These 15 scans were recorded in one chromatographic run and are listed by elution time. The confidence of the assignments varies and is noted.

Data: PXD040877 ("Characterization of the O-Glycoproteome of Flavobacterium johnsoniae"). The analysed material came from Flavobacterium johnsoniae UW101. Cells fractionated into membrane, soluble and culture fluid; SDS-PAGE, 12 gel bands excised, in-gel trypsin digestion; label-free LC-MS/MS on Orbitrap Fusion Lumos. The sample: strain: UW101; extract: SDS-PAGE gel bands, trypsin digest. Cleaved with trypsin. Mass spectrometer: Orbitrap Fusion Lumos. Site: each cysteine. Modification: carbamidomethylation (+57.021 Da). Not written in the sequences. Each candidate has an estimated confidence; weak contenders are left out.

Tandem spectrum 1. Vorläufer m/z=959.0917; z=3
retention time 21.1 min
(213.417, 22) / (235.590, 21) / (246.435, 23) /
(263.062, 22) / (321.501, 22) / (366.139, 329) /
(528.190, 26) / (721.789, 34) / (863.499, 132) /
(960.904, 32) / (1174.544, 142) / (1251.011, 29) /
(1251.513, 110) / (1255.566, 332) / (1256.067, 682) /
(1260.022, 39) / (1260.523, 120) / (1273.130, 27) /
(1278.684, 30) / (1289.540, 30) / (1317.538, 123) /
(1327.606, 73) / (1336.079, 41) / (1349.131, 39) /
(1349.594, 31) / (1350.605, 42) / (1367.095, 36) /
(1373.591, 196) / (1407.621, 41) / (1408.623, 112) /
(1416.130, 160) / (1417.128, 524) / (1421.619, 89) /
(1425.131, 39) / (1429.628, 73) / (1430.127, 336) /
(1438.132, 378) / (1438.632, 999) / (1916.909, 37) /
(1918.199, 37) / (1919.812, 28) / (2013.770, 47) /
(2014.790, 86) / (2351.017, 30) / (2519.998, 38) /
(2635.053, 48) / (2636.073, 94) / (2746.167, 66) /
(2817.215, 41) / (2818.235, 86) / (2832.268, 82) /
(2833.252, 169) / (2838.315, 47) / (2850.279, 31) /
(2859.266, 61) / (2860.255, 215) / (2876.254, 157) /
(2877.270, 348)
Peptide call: unidentified

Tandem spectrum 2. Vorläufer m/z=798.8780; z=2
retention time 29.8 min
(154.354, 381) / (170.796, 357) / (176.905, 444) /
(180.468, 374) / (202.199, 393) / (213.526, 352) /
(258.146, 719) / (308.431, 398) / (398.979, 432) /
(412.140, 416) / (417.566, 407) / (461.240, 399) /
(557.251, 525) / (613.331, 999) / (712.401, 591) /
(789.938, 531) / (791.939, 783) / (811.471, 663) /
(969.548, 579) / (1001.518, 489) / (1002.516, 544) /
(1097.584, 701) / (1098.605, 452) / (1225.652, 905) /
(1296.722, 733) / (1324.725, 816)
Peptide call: unassigned

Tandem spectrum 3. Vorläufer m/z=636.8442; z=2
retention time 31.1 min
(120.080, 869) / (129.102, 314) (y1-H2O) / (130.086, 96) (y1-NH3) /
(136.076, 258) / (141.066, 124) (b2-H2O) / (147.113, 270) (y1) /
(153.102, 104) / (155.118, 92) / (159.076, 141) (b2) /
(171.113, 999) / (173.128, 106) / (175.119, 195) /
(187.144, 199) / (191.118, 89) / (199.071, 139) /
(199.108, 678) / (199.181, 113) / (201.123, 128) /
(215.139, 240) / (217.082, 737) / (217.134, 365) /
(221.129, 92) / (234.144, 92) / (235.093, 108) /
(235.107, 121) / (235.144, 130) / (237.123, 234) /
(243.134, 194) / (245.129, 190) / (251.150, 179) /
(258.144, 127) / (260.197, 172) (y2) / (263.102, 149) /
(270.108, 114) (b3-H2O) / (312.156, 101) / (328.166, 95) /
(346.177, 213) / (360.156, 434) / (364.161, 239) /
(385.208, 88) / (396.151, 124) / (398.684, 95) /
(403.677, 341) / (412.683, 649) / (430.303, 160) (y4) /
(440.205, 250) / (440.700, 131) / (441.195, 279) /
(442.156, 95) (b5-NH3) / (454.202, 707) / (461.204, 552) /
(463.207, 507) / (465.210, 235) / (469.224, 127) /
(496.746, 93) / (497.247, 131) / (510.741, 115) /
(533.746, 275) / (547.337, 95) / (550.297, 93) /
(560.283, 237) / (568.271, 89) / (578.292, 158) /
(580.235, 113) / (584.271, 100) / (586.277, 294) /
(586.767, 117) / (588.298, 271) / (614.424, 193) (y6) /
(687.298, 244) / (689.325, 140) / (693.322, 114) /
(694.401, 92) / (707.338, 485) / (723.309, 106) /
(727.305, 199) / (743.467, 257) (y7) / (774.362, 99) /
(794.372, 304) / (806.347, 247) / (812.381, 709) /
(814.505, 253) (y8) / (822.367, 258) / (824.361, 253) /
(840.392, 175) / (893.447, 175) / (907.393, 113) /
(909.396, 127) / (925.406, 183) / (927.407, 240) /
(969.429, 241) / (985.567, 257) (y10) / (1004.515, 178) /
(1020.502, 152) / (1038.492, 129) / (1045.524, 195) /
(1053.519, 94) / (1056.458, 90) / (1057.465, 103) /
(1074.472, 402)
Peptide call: ASEGNAEALAVLK
Est. probability: 0.90

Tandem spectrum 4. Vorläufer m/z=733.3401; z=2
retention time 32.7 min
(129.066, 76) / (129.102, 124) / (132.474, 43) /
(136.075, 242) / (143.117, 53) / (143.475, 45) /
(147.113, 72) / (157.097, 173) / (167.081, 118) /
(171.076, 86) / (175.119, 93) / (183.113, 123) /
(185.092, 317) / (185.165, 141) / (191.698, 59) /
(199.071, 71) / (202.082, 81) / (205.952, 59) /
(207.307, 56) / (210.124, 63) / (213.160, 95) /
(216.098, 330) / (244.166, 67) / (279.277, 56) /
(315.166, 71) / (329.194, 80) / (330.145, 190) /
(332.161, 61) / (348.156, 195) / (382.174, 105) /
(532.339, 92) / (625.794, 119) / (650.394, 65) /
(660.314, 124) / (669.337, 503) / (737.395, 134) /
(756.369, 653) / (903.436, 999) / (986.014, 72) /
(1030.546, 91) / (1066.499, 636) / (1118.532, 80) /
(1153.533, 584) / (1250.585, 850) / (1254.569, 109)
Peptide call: no peptide assigned

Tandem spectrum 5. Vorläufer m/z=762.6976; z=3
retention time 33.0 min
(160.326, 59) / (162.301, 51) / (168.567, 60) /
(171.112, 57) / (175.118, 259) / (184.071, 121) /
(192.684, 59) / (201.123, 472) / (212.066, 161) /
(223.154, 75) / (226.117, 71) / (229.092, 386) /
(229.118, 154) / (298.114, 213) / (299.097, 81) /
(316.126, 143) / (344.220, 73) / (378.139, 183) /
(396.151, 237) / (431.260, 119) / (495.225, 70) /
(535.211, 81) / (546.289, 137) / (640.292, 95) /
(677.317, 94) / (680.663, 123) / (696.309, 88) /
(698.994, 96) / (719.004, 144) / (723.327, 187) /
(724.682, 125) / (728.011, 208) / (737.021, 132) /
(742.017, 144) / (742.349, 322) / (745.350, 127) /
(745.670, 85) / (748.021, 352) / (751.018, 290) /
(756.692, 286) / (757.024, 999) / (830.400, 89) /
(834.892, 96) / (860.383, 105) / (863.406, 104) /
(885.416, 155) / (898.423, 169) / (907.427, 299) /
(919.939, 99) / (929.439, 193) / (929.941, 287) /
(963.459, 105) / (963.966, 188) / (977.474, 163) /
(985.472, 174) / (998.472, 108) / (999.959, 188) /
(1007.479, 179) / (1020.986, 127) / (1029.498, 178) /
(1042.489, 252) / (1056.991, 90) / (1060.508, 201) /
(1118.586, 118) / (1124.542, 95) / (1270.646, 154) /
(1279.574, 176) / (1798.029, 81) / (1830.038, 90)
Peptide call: no confident match

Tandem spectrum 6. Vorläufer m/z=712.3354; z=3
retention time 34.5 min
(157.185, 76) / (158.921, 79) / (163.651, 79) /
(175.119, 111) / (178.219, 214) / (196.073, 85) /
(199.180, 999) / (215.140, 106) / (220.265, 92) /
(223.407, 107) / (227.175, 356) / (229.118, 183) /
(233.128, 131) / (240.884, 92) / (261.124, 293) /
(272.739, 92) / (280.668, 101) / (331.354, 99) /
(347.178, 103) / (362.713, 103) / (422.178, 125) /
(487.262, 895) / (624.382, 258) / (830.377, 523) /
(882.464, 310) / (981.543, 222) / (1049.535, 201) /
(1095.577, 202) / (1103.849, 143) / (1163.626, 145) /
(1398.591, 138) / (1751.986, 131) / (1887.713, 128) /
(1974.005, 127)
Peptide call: unknown

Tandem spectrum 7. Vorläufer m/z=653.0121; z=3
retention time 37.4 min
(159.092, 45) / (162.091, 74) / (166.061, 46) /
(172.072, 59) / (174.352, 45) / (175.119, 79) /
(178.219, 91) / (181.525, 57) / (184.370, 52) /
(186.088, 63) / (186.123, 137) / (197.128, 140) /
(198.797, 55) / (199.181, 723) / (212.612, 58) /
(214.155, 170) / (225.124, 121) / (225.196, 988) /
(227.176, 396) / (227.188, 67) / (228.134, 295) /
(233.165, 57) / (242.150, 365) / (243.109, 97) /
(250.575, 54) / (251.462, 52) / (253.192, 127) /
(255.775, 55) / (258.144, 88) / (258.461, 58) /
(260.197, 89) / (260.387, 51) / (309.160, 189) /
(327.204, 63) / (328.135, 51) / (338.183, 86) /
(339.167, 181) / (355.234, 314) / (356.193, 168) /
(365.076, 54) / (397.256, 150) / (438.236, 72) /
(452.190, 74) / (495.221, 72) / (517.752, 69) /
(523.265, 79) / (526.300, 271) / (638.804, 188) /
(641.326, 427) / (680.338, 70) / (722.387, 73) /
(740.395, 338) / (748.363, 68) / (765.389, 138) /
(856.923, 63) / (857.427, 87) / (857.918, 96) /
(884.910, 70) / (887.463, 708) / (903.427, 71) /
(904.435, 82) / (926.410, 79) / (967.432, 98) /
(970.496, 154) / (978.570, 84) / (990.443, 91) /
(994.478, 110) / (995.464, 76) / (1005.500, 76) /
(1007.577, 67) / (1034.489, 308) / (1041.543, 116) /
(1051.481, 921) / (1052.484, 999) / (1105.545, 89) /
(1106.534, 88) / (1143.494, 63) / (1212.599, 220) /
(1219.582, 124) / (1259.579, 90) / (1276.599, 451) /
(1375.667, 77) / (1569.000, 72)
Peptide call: no confident match

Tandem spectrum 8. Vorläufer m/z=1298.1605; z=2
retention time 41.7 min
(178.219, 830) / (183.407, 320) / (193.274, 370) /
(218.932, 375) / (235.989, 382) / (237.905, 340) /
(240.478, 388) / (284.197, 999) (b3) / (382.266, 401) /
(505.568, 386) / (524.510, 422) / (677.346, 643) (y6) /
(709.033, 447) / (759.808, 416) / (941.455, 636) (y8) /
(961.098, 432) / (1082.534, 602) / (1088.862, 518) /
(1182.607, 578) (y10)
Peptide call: GILISGVSTDENNIQLTYSSLNEK
Est. probability: 0.60

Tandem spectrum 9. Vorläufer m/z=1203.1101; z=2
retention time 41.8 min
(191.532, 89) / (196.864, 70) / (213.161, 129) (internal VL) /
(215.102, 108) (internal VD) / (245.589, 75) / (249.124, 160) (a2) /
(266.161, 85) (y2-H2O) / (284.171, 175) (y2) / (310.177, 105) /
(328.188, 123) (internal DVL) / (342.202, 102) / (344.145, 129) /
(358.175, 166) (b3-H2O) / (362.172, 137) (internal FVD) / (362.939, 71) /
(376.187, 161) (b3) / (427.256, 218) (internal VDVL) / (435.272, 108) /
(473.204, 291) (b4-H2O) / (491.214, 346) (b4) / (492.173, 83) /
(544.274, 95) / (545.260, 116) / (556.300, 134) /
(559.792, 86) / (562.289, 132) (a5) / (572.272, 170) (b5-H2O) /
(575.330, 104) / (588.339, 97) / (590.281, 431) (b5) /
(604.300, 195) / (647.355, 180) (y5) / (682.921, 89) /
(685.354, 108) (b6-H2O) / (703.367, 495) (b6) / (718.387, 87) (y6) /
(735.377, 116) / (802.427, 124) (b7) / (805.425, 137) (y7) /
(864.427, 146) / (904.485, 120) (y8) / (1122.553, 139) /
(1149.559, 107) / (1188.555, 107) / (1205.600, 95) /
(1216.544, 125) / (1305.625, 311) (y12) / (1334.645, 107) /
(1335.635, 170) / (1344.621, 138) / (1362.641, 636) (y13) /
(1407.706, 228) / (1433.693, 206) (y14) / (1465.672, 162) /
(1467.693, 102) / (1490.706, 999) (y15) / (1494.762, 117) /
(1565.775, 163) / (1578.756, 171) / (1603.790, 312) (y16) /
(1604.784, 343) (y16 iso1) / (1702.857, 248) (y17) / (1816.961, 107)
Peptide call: EFVDVLVIGAGPSGCVSASYLHK
Est. probability: 0.99

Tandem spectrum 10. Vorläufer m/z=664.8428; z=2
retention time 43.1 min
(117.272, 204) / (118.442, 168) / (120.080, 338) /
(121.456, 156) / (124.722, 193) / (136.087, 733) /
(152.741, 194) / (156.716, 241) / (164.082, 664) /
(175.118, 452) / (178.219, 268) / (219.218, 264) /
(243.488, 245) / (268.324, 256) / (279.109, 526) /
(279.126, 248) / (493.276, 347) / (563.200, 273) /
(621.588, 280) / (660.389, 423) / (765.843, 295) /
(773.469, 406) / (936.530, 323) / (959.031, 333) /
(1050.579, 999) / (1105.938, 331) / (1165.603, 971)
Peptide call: no confident match

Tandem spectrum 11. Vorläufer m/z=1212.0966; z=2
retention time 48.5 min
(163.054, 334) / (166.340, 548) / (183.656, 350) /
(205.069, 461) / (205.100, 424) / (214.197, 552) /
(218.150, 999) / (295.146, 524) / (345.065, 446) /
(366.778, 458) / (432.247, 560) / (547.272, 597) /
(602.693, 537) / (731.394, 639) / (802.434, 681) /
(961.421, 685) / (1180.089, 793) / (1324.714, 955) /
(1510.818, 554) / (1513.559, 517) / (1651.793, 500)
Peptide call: unknown

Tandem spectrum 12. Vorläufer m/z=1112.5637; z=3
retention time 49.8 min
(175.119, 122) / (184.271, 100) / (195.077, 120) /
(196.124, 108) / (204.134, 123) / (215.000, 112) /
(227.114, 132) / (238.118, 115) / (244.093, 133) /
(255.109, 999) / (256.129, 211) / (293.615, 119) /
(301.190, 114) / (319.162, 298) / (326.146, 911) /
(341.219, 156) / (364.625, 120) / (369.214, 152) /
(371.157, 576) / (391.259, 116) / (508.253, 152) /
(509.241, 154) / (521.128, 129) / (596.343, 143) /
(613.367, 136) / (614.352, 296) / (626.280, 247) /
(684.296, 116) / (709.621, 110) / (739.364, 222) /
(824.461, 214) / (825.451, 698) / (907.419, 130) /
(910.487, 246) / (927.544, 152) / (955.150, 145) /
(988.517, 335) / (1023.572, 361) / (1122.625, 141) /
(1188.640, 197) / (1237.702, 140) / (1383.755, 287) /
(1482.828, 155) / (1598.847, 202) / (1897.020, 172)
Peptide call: unidentified

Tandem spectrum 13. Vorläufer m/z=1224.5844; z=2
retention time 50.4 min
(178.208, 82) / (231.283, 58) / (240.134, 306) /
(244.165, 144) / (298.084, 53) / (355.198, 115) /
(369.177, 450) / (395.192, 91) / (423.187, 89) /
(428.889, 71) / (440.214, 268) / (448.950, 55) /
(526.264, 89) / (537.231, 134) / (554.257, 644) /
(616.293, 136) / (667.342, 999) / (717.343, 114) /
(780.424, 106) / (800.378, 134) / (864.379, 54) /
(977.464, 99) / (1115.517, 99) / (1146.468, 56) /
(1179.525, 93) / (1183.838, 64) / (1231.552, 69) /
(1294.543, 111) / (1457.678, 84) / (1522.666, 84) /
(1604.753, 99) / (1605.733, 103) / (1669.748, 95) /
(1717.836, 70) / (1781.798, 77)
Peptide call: no peptide assigned

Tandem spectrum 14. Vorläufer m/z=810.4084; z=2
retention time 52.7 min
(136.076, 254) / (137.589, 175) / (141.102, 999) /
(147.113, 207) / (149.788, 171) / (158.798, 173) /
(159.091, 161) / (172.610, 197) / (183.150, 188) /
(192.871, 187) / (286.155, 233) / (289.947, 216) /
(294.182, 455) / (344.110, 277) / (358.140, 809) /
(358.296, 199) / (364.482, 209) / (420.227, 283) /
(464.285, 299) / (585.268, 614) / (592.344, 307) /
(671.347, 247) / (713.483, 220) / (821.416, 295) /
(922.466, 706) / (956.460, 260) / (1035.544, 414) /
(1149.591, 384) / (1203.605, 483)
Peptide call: no confident match

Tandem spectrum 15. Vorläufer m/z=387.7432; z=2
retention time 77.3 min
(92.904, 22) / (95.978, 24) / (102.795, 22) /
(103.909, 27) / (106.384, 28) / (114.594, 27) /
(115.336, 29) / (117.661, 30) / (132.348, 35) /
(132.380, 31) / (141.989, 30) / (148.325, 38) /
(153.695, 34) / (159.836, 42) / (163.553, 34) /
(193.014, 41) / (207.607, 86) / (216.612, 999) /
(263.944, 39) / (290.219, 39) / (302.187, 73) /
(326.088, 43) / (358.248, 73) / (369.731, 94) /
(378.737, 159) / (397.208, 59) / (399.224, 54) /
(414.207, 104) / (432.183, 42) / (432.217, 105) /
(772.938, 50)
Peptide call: unidentified